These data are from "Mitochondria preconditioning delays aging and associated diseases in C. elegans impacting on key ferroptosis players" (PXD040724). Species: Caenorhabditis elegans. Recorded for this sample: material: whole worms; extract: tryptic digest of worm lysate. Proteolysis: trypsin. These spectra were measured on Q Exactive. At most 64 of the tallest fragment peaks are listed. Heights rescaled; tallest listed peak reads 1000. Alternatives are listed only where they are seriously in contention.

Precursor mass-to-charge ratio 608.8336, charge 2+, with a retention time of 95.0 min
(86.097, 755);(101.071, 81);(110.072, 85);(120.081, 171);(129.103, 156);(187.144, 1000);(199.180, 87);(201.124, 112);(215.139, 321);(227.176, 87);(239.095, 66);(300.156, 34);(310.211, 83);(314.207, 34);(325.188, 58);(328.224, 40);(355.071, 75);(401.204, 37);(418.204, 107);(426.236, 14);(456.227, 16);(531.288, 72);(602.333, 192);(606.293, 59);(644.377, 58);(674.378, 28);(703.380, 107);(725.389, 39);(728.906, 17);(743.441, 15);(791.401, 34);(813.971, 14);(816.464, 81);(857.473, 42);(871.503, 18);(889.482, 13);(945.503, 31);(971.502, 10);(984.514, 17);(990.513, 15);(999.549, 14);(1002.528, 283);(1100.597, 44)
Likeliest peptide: TLGELTPNLMK
Probability correct: 0.99
Modifications: none; Molecular formula: C53H93N13O17S; Error: -0.5 ppm; Matched intensity: 67%; Cleavages seen: 5 of 10; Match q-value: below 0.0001; Protein's organism: Caenorhabditis elegans; Neutral mass: 1215.653 Da; Order not shown by the fragments: T1-L2, P7-K11
Peak annotations: 602.33 = y5, 703.38 = y6, 816.46 = y7, 945.50 = y8, 1002.53 = y9, 215.14 = b2, 401.20 = b4, 129.10 = y1-H2O, 984.51 = y9-H2O, 187.14 = a2, 300.16 = int LGE, 325.19 = int PNL, 426.24 = int LTPN, 456.23 = int PNLM, 86.10 = imm(L/I)
Likely interfering peptide: ISGLLDKTQGAVLIGGER, charge 3, m/z 609.68; its peaks: 201.12 = b2, 418.20 = y4, 531.29 = y5, 743.44 = y7, 871.50 = y9